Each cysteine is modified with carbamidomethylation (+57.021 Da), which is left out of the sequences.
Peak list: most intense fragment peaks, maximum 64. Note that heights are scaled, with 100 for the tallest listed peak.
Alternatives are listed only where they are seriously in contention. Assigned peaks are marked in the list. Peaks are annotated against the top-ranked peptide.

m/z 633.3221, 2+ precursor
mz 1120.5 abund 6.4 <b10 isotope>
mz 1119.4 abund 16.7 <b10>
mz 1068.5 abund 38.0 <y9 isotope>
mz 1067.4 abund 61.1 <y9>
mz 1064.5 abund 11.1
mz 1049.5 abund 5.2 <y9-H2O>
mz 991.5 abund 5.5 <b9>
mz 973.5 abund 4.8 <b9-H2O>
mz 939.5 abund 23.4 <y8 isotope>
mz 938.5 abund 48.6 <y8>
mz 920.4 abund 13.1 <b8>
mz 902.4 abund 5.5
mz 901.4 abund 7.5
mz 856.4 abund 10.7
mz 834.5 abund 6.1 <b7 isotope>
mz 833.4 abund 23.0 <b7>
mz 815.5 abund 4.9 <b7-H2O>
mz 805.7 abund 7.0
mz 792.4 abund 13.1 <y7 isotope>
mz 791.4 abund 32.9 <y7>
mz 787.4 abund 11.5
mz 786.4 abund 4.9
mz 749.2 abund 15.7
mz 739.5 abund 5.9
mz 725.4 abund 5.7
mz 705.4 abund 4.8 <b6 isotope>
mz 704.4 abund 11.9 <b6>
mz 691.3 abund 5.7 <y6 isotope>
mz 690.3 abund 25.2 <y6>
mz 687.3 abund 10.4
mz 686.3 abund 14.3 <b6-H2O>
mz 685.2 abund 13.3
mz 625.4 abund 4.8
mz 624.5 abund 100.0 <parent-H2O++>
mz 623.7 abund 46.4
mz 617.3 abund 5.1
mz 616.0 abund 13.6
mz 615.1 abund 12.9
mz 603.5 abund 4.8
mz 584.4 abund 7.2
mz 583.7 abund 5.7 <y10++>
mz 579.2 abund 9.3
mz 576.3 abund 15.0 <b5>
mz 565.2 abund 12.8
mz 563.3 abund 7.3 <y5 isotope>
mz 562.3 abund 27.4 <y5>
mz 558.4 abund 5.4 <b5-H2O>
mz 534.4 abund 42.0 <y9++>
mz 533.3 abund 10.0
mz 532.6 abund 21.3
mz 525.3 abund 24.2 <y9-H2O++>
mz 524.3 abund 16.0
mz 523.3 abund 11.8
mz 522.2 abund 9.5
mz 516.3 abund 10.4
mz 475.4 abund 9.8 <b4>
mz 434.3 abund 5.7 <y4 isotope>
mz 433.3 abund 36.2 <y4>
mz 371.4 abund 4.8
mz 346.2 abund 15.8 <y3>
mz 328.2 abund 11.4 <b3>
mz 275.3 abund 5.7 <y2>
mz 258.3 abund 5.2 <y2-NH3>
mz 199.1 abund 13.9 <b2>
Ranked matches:
1) VVEFTQESAQK [secure, 99%]
Modified residues: none
Calculated mass: 1264.6299 Da
Intensity explained: 69%
Bond coverage: 10 of 10
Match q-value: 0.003
Precursor neutral mass: 1264.630 Da
Termini: one end was not made by the enzyme

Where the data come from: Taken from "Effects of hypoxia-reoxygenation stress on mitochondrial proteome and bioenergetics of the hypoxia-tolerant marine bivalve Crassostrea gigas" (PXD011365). Taxonomy: Magallana gigas. Experimental condition: material: gill mitochondria; extract: phosphoprotein-enriched mitochondrial proteins. The sample was digested using trypsin. The data were collected using CID fragmentation. Fragments were measured at unit resolution, so match them within 0.5 m/z.